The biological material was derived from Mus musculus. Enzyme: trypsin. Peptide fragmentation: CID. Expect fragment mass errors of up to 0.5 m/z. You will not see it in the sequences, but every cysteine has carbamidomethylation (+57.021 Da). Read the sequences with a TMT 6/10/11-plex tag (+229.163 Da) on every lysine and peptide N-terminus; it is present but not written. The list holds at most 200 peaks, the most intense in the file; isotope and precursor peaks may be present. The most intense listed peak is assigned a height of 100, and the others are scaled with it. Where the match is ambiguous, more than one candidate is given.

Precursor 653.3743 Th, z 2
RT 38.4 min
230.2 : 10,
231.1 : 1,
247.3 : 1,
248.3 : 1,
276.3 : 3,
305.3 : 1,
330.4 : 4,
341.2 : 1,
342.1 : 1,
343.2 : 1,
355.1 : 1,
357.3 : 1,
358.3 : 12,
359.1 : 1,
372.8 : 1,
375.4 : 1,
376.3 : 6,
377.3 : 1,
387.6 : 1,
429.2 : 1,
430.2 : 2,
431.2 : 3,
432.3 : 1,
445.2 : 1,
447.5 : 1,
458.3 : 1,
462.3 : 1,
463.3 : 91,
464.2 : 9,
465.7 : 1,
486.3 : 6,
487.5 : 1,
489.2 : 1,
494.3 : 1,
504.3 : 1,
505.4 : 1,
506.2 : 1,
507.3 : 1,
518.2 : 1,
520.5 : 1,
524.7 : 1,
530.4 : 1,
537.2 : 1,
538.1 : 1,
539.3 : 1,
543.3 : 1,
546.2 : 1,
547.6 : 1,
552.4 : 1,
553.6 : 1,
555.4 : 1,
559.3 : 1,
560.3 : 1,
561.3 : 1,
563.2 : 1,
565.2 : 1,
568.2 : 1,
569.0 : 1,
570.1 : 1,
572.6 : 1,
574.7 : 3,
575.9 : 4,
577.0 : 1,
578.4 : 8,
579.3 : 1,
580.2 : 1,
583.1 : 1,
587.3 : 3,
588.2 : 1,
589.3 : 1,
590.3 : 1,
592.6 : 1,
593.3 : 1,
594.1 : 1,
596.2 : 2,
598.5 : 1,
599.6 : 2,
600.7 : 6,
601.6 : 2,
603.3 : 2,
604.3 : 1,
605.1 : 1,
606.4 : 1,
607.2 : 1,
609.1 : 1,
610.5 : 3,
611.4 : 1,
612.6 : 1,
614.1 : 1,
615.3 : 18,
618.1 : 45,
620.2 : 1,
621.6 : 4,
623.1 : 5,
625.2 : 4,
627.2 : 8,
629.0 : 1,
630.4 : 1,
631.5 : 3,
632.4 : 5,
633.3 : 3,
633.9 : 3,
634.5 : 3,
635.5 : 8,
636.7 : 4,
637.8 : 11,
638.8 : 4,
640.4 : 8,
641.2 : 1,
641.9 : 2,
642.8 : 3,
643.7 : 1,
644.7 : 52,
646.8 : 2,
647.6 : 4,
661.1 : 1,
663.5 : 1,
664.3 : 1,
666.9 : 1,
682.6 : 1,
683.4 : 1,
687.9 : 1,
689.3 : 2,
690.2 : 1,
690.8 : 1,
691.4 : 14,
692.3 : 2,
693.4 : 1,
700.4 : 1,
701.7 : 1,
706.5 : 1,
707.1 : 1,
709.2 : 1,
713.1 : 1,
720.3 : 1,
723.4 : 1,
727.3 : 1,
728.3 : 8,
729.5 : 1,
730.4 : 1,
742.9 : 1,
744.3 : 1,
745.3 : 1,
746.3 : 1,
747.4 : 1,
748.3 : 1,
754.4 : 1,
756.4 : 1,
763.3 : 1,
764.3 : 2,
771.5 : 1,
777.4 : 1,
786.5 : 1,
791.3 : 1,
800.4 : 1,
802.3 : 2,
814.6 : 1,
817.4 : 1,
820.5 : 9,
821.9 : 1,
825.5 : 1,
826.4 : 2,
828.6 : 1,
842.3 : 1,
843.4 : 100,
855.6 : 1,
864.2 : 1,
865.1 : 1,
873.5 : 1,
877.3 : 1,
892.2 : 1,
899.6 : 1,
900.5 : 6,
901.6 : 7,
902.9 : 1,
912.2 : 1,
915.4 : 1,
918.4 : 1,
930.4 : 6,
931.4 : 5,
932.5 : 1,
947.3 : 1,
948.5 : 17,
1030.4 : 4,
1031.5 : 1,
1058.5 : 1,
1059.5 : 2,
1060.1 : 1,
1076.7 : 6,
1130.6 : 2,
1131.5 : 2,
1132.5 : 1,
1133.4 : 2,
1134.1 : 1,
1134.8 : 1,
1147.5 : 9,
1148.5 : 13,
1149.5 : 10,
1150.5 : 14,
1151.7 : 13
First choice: QQELDSK (confidence 75%); else QQEIDSK (confidence 20%)
These differ only by I and L, which have the same mass.
Annotated peaks under the best match: 376.3 -> y1, 463.3 -> y2, 578.4 -> y3, 691.4 -> y4, 820.5 -> y5, 948.5 -> y6, 358.3 -> b1, 486.3 -> b2, 615.3 -> b3, 728.3 -> b4, 843.4 -> b5, 930.4 -> b6, 330.4 -> a1, 587.3 -> a3, 644.7 -> precursor-H2O(2+), 359.1 -> b1 isotope, 377.3 -> y1 isotope, 464.2 -> y2 isotope, 487.5 -> b2 isotope, 579.3 -> y3 isotope, 692.3 -> y4 isotope, 729.5 -> b4 isotope